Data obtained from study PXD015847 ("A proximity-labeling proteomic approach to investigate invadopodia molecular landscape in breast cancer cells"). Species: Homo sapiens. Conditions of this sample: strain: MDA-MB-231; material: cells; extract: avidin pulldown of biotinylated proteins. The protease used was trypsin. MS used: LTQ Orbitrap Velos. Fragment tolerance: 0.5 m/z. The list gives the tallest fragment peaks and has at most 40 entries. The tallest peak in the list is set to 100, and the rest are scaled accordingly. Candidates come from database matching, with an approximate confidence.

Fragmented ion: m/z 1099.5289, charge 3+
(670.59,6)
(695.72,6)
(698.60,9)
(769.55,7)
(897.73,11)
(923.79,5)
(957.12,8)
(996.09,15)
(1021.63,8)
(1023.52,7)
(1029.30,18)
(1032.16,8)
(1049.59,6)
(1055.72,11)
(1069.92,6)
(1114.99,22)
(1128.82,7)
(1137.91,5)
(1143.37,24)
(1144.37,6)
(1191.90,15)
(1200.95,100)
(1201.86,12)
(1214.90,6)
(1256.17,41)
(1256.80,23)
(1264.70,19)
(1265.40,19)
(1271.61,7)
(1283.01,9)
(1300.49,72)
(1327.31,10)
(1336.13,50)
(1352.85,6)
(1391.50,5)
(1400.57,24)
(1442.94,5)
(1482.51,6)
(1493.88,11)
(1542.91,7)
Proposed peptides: {"LVVWEAAQN[Deamidated]GADEGTELASNTHNIAQDLSNK": "less likely, 20%", "LVVWEAAQNGADEGTELASNTHNIAQ[Deamidated]DLSNK": "less likely, 20%", "LVVWEAAQNGADEGTELASNTHN[Deamidated]IAQDLSNK": "less likely, 15%", "LVVWEAAQNGADEGTELASNTHNIAQDLSN[Deamidated]K": "less likely, 15%"}
Observed mass: 3295.565 Da
Peak labels (first sequence): 670.59: a6, 698.60: b6, 769.55: b7, 897.73: b8, 957.12: y18++, 996.09: y28+++, 1021.63: y19++, 1029.30: b20++ or y29+++, 1114.99: y21++, 1143.37: y22++, 1191.90: y23-H2O++, 1200.95: y23++, 1264.70: y24++, 1300.49: y25++, 1391.50: y27-H2O++, 1400.57: y27++